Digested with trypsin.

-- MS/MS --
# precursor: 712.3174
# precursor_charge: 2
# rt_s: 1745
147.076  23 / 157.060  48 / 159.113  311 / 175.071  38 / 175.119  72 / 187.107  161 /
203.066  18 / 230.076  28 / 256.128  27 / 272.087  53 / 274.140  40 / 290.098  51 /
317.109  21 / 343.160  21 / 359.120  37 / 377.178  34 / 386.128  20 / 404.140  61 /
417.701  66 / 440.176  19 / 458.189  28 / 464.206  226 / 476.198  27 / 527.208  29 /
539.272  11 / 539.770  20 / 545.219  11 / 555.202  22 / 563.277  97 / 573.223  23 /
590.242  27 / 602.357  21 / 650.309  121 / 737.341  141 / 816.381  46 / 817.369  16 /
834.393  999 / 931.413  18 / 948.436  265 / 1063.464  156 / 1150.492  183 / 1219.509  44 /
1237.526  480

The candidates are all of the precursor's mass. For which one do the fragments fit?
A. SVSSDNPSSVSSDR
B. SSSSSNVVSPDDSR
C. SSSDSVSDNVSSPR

Answer: A, SVSSDNPSSVSSDR. In terms of matched b and y ions, the counts are 16 for A, 3 for B and 2 for C.

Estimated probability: 99%
Interpreted peaks: 147.08 -> SS-CO internal, 157.06 -> SS-H2O internal, 159.11 -> a2, 175.07 -> SS internal, 175.12 -> y1, 187.11 -> b2, 203.07 -> SD internal, 230.08 -> DN internal, 256.13 -> b3-H2O, 272.09 -> SSD-H2O internal, 274.14 -> b3, 290.10 -> SSD internal, 317.11 -> SDN internal, 343.16 -> b4-H2O, 377.18 -> y3, 404.14 -> SSDN internal, 417.70 -> y8 2+, 458.19 -> b5-H2O, 464.21 -> y4, 476.20 -> b5, 563.28 -> y5, 590.24 -> b6, 650.31 -> y6, 737.34 -> y7, 816.38 -> y8-H2O, 817.37 -> y8-NH3, 834.39 -> y8, 931.41 -> y9-NH3, 948.44 -> y9, 1063.46 -> y10, 1150.49 -> y11, 1219.51 -> y12-H2O, 1237.53 -> y12